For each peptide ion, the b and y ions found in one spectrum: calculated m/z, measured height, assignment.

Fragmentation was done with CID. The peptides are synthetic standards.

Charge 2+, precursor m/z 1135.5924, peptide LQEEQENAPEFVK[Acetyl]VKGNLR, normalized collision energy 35
'402.2459','1' "y3"|'459.2674','14' "y4"
'500.2351','1' "b4"|'587.3624','17' "y5"
'628.2937','1' "b5"|'664.8879','3' "y11(2+)"
'686.4308','14' "y6"|'700.4064','1' "y12(2+)"
'757.3363','5' "b6"|'821.9492','2' "y14(2+)"
'856.5363','28' "y7"|'871.3792','2' "b7"
'885.9785','6' "y15(2+)"|'942.4163','15' "b8"
'950.4998','5' "y16(2+)"|'955.6047','11' "y8"
'1015.0211','16' "y17(2+)"|'1079.0504','2' "y18(2+)"
'1102.6731','15' "y9"|'1168.5117','2' "b10"
'1231.7157','3' "y10"|'1315.5801','2' "b11"
'1328.7686','100' "y11"|'1399.8057','22' "y12"
'1414.6486','5' "b12"|'1513.8485','18' "y13"
'1584.7540','3' "b13"|'1642.8911','7' "y14"
'1683.8224','4' "b14"|'1770.9497','2' "y15"
'1982.9818','1' "b17"

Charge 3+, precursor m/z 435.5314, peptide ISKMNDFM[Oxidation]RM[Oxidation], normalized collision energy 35
'166.0532','4' "y1"|'201.1234','2' "b2"
'308.6327','4' "y4(2+)"|'322.1544','3' "y2"
'345.1680','3' "b6(2+)"|'366.1462','1' "y5(2+)"
'418.7022','7' "b7(2+)"|'469.1898','10' "y3"
'552.7354','14' "y8(2+)"|'570.2704','8' "b9(2+)"
'596.2514','100' "y9(2+)"|'616.2582','3' "y4"
'689.3287','2' "b6"

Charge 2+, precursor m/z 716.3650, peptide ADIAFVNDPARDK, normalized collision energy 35
'262.1397','1' "y2"|'300.1554','7' "b3"
'371.1925','8' "b4"|'408.2039','1' "y7(2+)"
'418.2408','3' "y3"|'457.7382','6' "y8(2+)"
'489.2780','2' "y4"|'518.2609','14' "b5"
'531.2723','13' "y9(2+)"|'566.7909','17' "y10(2+)"
'585.7988','19' "b11(2+)"|'586.3307','100' "y5"
'617.3293','12' "b6"|'623.3329','42' "y11(2+)"
'643.3122','5' "b12(2+)"|'680.8464','31' "y12(2+)"
'701.3577','18' "y6"|'731.3723','5' "b7"
'815.4006','24' "y7"|'846.3992','25' "b8"
'914.4690','22' "y8"|'943.4520','2' "b9"
'1014.4891','1' "b10"|'1061.5375','14' "y9"
'1132.5746','6' "y10"|'1170.5902','5' "b11"
'1245.6586','2' "y11"|'1285.6172','4' "b12"

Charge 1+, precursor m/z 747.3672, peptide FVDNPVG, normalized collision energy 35
'247.1441','12' "b2"|'272.1605','27' "y3"
'362.1711','7' "b3"|'386.2034','15' "y4"
'476.2140','86' "b4"|'501.2303','15' "y5"
'573.2667','30' "b5"|'600.2988','3' "y6"
'672.3351','100' "b6"

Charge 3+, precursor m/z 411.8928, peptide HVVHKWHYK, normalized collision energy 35
'147.1128','12' "y1"|'237.1346','62' "b2"
'301.1821','100' "b5(2+)"|'310.1761','26' "y2"
'317.1608','6' "y4(2+)"|'336.2030','24' "b3"
'381.2083','85' "y5(2+)"|'394.2217','41' "b6(2+)"
'447.2350','15' "y3"|'449.7378','18' "y6(2+)"
'462.7512','56' "b7(2+)"|'473.2619','44' "b4"
'499.2720','44' "y7(2+)"|'544.2828','59' "b8(2+)"
'548.8062','24' "y8(2+)"|'601.3569','6' "b5"
'633.3143','62' "y4"|'761.4093','12' "y5"

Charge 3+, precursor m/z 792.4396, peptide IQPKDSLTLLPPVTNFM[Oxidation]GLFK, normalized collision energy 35
'242.1499','1' "b2"|'498.7899','5' "b9(2+)"
'555.3319','11' "b10(2+)"|'603.8583','2' "b11(2+)"
'633.8312','100' "y11(2+)"|'690.3732','2' "y12(2+)"
'701.9188','2' "b13(2+)"|'752.4427','1' "b14(2+)"
'872.4335','1' "y7"|'996.5724','4' "b9"
'1041.5688','3' "b19(2+)"|'1067.5845','3' "y19(2+)"
'1109.6565','34' "b10"|'1115.1030','1' "b20(2+)"
'1169.6023','4' "y10"|'1266.6552','17' "y11"

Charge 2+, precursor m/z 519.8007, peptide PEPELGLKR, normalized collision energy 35
'175.1190','2' "y1"|'227.1026','28' "b2"
'406.7531','99' "y7(2+)"|'416.2980','1' "y3"
'453.1980','7' "b4"|'471.2744','4' "y8(2+)"
'473.3195','6' "y4"|'566.2820','3' "b5"
'586.4035','7' "y5"|'715.4461','2' "y6"
'736.3876','2' "b7"|'812.4988','100' "y7"
'864.4825','3' "b8"